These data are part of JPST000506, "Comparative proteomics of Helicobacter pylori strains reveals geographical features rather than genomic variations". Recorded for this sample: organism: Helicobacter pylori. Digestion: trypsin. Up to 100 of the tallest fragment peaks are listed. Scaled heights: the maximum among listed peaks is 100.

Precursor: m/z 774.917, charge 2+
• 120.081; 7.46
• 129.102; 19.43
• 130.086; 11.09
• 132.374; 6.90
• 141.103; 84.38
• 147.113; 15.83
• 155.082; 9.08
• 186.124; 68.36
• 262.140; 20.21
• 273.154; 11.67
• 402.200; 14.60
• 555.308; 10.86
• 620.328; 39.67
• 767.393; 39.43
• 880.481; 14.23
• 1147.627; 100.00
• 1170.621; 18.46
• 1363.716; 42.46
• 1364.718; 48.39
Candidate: [Carbamidomethyl]-KSEPGLLFSTGLDK, moderate; alternatively K[Carbamidomethyl]SEPGLLFSTGLDK, very low
Same sequence; the site is what is uncertain.
Observed mass: 1547.819 Da
Annotation under the best match: 147.113: y1, 262.140: y2, 620.328: y6, 767.393: y7, 880.481: y8, 1147.627: y11, 1363.716: y13, 186.124: b1, 273.154: b2, 402.200: b3, 129.102: y1-H2O, 130.086: y1-NH3, 155.082: internal-PG, 120.081: imm(F), 1364.718: y13 M+1